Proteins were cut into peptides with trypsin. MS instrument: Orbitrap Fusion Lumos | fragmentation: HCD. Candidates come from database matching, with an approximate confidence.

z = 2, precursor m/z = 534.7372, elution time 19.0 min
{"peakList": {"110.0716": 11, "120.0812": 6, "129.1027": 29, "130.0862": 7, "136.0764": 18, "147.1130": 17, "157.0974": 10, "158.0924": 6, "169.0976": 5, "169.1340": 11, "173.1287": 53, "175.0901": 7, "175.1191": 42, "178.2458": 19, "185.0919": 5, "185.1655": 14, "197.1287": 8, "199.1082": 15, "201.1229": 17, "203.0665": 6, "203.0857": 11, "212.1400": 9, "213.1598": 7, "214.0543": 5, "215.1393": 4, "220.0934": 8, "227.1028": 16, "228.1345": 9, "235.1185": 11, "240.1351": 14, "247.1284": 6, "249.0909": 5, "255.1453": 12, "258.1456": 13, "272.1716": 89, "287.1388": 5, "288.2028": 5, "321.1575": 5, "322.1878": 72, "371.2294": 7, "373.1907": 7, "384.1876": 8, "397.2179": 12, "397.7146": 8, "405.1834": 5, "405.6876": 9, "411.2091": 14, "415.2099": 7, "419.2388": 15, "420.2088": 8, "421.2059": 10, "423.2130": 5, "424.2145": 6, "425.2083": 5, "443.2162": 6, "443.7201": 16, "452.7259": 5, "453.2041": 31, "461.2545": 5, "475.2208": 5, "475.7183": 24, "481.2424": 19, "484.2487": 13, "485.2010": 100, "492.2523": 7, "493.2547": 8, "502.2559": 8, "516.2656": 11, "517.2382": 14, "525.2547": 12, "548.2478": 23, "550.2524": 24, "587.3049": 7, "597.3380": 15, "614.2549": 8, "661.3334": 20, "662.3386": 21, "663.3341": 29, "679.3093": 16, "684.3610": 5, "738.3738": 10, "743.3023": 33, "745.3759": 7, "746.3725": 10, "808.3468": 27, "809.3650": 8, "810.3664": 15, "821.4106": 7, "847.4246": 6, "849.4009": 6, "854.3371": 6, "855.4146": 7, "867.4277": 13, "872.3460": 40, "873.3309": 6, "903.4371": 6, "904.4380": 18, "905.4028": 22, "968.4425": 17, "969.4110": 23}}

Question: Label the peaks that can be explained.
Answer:
175.1191 → y1 +R
614.2549 → y4 +EM[Oxidation]Y
743.3023 → y5 +E
872.3460 → y6 +E
485.2010 → y7 2+ +P
197.1287 → b2 +VP
158.0924 → y1-NH3
321.1575 → y2-NH3
679.3093 → y5-CH4SO
808.3468 → y6-CH4SO
854.3371 → y6-H2O
905.4028 → y7-CH4SO
453.2041 → y7-CH4SO 2+
169.1340 → a2
136.0764 → imm(Y)

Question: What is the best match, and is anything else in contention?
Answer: VPEEEM[Oxidation]YR [99%]
Probably co-isolated: VGTM[Oxidation]IEM[Oxidation]PR (2+, m/z 533.26): b2 157.0974, b3 258.1456, y2 272.1716, b4 405.1834, y4 548.2478, y5 661.3334